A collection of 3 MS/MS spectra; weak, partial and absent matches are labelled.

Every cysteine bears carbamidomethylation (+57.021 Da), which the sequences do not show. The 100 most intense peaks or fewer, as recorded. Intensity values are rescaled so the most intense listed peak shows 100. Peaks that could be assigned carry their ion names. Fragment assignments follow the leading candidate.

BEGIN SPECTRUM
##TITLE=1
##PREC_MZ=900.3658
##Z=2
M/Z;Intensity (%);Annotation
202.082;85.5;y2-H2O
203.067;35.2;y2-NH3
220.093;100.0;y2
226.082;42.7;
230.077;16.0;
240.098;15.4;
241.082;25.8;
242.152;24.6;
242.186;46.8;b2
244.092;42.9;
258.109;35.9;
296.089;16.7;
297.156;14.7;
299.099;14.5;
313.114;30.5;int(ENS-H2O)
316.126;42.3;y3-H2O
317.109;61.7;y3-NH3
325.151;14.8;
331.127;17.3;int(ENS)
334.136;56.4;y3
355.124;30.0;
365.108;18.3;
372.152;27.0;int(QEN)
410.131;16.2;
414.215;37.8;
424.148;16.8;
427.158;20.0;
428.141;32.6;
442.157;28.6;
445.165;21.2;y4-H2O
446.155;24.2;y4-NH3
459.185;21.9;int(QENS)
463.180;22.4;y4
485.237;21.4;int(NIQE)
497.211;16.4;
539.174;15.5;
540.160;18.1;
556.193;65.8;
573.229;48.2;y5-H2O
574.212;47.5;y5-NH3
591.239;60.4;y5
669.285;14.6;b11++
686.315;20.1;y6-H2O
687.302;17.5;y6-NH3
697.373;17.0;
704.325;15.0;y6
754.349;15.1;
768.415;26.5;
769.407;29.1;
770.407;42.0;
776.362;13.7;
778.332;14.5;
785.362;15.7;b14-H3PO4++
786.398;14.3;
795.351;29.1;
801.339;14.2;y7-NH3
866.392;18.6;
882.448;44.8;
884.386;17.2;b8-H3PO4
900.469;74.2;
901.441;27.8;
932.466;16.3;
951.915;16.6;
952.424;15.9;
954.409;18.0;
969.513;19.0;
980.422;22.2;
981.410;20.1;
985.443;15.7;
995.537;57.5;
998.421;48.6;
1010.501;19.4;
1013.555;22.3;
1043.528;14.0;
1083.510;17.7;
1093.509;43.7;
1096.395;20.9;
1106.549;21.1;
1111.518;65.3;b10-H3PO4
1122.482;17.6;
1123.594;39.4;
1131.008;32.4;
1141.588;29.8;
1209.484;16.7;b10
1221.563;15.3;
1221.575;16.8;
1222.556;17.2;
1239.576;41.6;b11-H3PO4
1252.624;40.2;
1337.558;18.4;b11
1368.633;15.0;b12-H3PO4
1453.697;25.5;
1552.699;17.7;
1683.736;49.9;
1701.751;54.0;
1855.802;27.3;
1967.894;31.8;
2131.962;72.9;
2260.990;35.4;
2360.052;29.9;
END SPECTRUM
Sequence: LKSS[+79.9663]TS[+79.9663]FANIQENSN
Est. probability: 25%
Other candidates: LKSST[+79.9663]S[+79.9663]FANIQENSN (25%); LKS[+79.9663]STS[+79.9663]FANIQENSN (25%); LKS[+79.9663]S[+79.9663]TSFANIQENSN (10%)
The site of the modification is ambiguous.

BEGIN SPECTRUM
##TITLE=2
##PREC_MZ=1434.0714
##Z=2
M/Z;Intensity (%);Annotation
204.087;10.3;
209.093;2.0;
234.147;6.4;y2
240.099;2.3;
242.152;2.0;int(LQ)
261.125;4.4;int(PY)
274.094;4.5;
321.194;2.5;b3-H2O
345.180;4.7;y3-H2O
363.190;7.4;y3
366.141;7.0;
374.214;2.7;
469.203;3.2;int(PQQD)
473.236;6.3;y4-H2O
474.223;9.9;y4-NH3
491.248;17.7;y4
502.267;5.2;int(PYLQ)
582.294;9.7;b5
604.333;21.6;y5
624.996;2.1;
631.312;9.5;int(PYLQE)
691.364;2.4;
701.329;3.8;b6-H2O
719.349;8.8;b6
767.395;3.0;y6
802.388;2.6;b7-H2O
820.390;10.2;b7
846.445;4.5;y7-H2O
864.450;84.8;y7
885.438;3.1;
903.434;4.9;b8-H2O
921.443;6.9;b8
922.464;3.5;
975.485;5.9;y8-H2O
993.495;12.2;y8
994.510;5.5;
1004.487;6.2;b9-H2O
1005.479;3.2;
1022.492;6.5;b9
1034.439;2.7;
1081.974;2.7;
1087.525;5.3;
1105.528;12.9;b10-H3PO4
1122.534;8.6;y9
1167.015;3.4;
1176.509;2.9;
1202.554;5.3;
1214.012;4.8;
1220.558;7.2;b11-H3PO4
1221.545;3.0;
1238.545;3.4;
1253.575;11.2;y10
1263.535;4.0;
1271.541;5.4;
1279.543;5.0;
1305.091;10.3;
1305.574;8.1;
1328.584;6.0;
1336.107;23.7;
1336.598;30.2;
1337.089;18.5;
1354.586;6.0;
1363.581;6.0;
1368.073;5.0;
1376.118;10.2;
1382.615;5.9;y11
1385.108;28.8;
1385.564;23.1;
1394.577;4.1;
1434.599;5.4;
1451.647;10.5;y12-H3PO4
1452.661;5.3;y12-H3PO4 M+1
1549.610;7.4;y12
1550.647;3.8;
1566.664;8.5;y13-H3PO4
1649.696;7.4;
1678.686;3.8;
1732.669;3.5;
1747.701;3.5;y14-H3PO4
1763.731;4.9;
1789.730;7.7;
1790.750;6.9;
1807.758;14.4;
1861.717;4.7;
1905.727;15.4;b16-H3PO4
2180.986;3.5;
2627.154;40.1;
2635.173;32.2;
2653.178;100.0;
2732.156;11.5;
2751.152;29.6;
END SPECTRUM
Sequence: LPQQDHTTTT[+79.9663]DS[+79.9663]EMEEPYLQESK
Est. probability: 95%
PTMs: phosphorylation on T10 and phosphorylation on S12
Molecular formula: C113H177N29O52P2S
Precursor error: -0.4 ppm
Bond coverage: 16 of 22
Residues whose order the peaks leave open: L1-D5, T10-D11, S22-K23

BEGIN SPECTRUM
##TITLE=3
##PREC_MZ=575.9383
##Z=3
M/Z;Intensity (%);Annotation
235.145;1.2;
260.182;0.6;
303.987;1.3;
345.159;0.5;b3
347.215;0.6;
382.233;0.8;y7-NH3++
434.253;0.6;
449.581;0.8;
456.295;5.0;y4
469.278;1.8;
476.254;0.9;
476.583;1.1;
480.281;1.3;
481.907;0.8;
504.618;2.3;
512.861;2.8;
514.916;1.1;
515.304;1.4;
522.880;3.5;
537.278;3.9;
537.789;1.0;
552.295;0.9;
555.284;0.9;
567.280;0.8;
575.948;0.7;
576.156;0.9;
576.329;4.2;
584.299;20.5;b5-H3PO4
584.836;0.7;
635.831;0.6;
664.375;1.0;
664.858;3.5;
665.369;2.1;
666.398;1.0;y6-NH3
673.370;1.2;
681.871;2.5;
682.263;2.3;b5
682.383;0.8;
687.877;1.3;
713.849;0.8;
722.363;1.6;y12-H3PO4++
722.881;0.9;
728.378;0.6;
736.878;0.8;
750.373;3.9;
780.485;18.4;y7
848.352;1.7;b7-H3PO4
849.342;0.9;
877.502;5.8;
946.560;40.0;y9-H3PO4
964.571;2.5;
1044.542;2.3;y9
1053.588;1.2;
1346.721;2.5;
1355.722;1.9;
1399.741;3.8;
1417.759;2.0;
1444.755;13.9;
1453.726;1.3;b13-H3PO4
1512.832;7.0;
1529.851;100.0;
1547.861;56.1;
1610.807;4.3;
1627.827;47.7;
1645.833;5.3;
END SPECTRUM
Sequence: LACRT[+79.9663]PS[+79.9663]PARPALR
Est. probability: 90%
PTMs: phosphorylation on T5 and phosphorylation on S7
Molecular formula: C66H118N24O24P2S
Precursor error: -0.9 ppm
Bond coverage: 4 of 13
Residues whose order the peaks leave open: L1-C3, R4-T5, P6-S7, P8-R10, P11-R14

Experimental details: Taxonomy: Homo sapiens. The protein sample was treated with trypsin for digestion. These spectra were measured on Q Exactive HF-X. These are deconvoluted peaks, so an ion of higher charge, the precursor included, can appear at its 1+ m/z.